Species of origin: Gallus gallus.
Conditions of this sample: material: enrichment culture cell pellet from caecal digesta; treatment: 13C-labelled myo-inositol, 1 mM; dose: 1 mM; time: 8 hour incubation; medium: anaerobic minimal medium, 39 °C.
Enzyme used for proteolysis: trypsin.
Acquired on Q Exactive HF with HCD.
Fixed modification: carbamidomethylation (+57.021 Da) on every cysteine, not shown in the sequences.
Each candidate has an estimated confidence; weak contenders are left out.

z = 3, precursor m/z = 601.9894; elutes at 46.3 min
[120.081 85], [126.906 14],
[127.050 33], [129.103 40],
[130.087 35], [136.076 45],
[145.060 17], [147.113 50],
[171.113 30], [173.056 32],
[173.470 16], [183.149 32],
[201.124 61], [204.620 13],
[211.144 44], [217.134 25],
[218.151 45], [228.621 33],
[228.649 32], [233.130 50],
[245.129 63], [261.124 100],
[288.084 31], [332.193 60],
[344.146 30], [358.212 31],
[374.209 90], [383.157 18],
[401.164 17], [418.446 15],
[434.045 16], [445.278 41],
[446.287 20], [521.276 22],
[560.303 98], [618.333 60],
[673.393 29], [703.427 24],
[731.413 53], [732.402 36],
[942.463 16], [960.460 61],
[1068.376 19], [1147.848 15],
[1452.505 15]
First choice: FPIPYILGDDLDLNAK (99%)
Modified residues: none; Error: +0.5 ppm; Matched intensity: 80%; Cleavages seen: 11 of 15; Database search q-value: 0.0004; Protein: Meprin A subunit (MEP1A, A0A8V0XT72); Protein positions: 84-99; Protein's organism: Gallus gallus; Measured neutral mass: 1802.946 Da
Explained peaks: {"147.113": "y1 +K", "218.151": "y2 +A", "332.193": "y3 +N", "445.278": "y4 +L", "560.303": "y5 +D", "673.393": "y6 +L", "960.460": "y9 +GDD", "245.129": "b2 +FP", "358.212": "b3 +I", "618.333": "b5 +PY", "731.413": "b6 +I", "129.103": "y1-H2O", "130.087": "y1-NH3", "201.124": "y2-NH3", "942.463": "y9-H2O", "217.134": "a2", "145.060": "int GD-CO", "171.113": "int LG", "173.056": "int GD", "183.149": "int PI-CO", "211.144": "int PI", "233.130": "int PY-CO", "261.124": "int PY", "288.084": "int GDD", "344.146": "int DDL", "374.209": "int IPY", "401.164": "int LGDD", "120.081": "imm F", "136.076": "imm Y"}